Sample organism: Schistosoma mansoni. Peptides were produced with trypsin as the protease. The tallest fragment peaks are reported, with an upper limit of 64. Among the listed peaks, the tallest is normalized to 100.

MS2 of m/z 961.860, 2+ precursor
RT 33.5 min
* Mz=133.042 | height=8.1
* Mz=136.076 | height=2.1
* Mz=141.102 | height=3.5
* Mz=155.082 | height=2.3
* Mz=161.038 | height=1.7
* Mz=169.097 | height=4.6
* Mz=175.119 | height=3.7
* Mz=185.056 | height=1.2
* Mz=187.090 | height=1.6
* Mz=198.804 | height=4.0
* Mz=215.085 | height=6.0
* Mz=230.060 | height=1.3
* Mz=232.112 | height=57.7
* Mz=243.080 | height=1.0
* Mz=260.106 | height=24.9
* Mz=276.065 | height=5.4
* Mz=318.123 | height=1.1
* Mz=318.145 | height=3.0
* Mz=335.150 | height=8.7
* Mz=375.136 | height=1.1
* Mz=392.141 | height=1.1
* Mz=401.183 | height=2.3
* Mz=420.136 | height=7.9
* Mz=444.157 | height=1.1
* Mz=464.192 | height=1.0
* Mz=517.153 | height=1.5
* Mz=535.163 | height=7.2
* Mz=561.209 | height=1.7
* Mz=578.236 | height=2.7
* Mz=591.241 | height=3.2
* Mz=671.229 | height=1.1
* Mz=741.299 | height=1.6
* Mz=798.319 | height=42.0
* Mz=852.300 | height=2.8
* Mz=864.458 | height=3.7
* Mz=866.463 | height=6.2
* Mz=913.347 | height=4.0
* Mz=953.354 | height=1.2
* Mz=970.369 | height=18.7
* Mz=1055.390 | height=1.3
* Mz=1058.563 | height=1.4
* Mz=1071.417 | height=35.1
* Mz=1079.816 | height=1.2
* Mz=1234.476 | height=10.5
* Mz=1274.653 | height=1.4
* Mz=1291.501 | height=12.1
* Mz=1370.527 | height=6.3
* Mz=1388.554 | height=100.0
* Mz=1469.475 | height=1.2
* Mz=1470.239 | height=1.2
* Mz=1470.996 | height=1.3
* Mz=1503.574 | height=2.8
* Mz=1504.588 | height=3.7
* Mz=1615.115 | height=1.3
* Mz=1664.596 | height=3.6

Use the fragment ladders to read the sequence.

The precursor is at m/z 961.860, its charge is 2+, and its neutral mass is 1921.705 Da.

The y ions, taken from the C-terminus, build up from water plus a proton (19.018):
y1 175.119: +156.101 = R
y2 335.150: +160.031 = C(+57.02)
y3 464.192: +129.042 = E
y4 578.236: +114.044 = N
y5 741.299: +163.063 = Y
y6 798.319: +57.020 = G
y7 913.347: +115.028 = D
y8 970.369: +57.022 = G
y9 1071.417: +101.048 = T
y10 1234.476: +163.059 = Y
y11 1291.501: +57.025 = G
y12 1388.554: +97.053 = P
y13 1503.574: +115.020 = D
MH+ exceeds the last y ion by 419.14, corresponding to a gap of unknown composition

b ladder, read from the N-terminal end, beginning with a proton (1.007):
b2 260.106: +259.099 = maybe C(+57.02) + V, or M + Q; order not shown
b3 420.136: +160.030 = C(+57.02)
b4 535.163: +115.027 = D
b 852.300: +317.137 = maybe M + W; order not shown
b 953.354: +101.054 = T

The steps fix [259.099]C[Carbamidomethyl]DPGYTGDGYNEC[Carbamidomethyl]R, where a mass stands for residues that they leave open.

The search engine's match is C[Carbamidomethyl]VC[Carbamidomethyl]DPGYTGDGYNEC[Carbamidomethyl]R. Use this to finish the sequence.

259.099 = C[Carbamidomethyl]V (calculated 259.099)
Total: 1921.703 Da calculated, 1921.705 Da from the precursor.

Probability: 99%
Identified fragments: 133.04 [a1] | 136.08 [immonium Y] | 155.08 [internal-PG] | 175.12 [y1] | 232.11 [a2] | 260.11 [b2] | 276.07 [internal-C[Carbamidomethyl]D] | 318.12 [y2-NH3] | 318.15 [internal-PGY] | 335.15 [y2] | 375.14 [internal-VC[Carbamidomethyl]D] | 392.14 [a3] | 420.14 [b3] | 464.19 [y3] | 517.15 [b4-H2O] | 535.16 [b4] | 561.21 [y4-NH3] | 578.24 [y4] | 591.24 [internal-PGYTGD] | 671.23 [b6-H2O] | 741.30 [y5] | 798.32 [y6] | 852.30 [b7] | 913.35 [y7] | 953.35 [b8] | 970.37 [y8] | 1071.42 [y9] | 1234.48 [y10] | 1291.50 [y11] | 1388.55 [y12] | 1503.57 [y13] | 1504.59 [y13 isotope]